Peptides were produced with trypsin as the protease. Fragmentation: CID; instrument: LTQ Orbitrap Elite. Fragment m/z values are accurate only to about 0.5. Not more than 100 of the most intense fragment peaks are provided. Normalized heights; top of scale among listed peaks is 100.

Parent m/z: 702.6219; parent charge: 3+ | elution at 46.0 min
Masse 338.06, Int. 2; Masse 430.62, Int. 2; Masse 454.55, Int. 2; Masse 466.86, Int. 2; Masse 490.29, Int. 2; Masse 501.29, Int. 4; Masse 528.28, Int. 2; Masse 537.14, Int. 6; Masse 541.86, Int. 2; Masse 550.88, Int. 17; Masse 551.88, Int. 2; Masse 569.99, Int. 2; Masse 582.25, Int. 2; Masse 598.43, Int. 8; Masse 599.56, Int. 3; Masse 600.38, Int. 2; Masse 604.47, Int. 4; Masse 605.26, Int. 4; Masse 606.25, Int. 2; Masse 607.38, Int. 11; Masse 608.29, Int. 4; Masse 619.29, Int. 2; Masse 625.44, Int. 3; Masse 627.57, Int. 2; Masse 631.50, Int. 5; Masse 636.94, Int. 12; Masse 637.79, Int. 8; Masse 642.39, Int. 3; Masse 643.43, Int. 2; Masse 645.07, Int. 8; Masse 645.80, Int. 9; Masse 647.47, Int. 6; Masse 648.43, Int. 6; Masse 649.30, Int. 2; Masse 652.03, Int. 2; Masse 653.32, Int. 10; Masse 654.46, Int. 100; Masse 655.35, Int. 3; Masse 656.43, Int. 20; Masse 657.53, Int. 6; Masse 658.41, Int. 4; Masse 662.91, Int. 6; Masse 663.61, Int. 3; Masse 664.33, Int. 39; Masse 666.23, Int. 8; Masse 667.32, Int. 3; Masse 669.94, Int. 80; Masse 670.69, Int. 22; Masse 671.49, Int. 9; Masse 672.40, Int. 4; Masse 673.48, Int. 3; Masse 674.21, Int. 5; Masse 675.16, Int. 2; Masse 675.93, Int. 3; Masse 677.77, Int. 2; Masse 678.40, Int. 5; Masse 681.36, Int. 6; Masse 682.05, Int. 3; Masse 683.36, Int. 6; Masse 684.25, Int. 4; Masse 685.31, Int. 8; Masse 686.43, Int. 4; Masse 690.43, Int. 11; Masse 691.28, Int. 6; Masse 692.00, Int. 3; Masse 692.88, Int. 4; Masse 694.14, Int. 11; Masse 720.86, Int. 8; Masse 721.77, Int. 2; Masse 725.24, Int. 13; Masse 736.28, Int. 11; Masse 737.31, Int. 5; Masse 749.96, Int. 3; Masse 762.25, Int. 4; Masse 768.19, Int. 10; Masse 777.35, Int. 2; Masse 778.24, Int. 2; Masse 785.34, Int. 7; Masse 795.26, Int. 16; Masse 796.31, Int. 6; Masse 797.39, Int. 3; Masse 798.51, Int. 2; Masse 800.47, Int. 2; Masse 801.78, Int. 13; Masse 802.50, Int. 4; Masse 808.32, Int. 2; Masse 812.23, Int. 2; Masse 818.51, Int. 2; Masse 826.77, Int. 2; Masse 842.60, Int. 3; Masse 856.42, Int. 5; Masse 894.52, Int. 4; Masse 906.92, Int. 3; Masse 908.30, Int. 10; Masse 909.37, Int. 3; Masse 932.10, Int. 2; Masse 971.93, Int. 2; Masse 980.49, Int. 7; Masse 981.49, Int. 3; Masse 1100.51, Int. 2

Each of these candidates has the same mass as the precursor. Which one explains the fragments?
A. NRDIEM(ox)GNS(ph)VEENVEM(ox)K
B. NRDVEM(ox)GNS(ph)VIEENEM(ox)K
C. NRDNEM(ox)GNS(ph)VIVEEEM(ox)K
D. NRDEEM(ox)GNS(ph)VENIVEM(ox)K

It's B: NRDVEM(ox)GNS(ph)VIEENEM(ox)K.

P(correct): 0.99
Peak annotations: 501.29 = b9-H3PO4++, 537.14 = y4, 550.88 = b10-H3PO4++, 607.38 = b11-H3PO4++, 656.43 = b11++, 664.33 = y11-H2O++, 666.23 = y5, 667.32 = y5 isotope, 669.94 = p-H3PO4+++, 736.28 = b13-H3PO4++, 795.26 = y6, 796.31 = y6 isotope, 908.30 = y7, 909.37 = y7 isotope, 1100.51 = b10-H3PO4